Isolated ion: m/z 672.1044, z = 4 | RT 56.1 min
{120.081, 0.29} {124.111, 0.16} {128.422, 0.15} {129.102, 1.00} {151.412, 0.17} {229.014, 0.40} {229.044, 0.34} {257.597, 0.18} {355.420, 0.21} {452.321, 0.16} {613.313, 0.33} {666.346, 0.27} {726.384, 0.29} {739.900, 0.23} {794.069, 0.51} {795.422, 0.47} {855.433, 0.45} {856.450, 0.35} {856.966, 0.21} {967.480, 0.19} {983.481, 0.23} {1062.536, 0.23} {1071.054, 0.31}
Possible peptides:
1. KTTTLTTTQRELSQLQELSNHQK	90%
Mods: none
Elemental formula: C112H193N35O41
Monoisotopic mass: 2684.4093 Da
Error: -7.7 ppm
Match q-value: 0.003
Species: Homo sapiens
Observed mass: 2684.388 Da
Stretches of unproven order: K1-L5, T6-Q14, S19-K23
Fragment matches: 129.102 y1-H2O | 795.422 b14²⁺ | 855.433 y7 | 613.313 y5 | 1071.054 y18²⁺ | 726.384 y6 | 1062.536 y18-NH3²⁺ | 983.481 y8

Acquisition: Species: Homo sapiens. 1% sarkosyl extraction of frontal cortex, 100,000g pellet, trypsin or Lys-N digestion, stable isotope labelled standards, label-free LC-MS/MS on Orbitrap. Experimental condition: material: frontal cortex; clinical group: Alzheimer's disease. Enzyme used for proteolysis: Lys-N. For these measurements the instrument was Orbitrap Eclipse and fragmentation was done by HCD.